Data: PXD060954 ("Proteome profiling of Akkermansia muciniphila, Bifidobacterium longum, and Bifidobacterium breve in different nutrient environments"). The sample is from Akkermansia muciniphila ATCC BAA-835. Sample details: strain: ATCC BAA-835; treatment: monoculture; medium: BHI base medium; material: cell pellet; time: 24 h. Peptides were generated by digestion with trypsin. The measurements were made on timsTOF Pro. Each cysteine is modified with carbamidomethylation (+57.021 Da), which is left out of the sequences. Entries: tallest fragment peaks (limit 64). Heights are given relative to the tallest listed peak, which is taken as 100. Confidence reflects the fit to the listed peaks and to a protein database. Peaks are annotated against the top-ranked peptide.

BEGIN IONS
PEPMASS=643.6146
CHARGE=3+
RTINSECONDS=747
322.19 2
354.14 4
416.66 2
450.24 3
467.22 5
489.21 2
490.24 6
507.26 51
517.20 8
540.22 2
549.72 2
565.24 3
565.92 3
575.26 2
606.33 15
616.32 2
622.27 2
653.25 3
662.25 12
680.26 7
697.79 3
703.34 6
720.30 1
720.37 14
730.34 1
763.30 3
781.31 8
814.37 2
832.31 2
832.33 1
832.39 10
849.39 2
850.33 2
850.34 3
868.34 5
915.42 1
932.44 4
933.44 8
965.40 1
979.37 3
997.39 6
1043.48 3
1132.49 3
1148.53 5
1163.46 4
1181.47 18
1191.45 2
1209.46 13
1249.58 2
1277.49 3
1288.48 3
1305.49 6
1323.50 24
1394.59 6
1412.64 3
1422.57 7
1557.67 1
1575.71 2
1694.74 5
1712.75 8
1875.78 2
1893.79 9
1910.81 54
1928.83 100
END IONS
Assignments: 322.19 (y2 +FR); 450.24 (y3 +Q); 507.26 (y4 +G); 606.33 (y5 +V); 720.37 (y6 +N); 1148.53 (y10); 1249.58 (y11 +T); 1412.64 (y12 +Y); 1575.71 (y13 +Y); 1712.75 (y14 +H); 354.14 (b3 +TDH); 517.20 (b4 +Y); 680.26 (b5 +Y); 781.31 (b6 +T); 868.34 (b7 +S); 997.39 (b8 +E); 1209.46 (b10 +T[-18.0106]E); 1323.50 (b11 +N); 662.25 (b11^2); 1422.57 (b12 +V); 490.24 (y4-NH3); 703.34 (y6-NH3); 832.39 (y7-NH3); 1043.48 (y9-H2O); 1694.74 (y14-H2O); 763.30 (b6-H2O); 850.34 (b7-H2O); 979.37 (b8-H2O); 1191.45 (b10-H2O); 1305.49 (b11-H2O); 653.25 (b11-H2O^2); 489.21 (a4); 1181.47 (a10); 1928.83 (p)
Putative peptide: TDHYYTSET[-18.0106]ENVGQFR - weak; TDHYYTSETE[-18.0106]NVGQFR - very weak
Positional isomers that this scan does not fully resolve.
Protein match: OsmC family protein (Amuc_1538, B2ULH2); Residues: 2-17; Taxon: Akkermansia muciniphila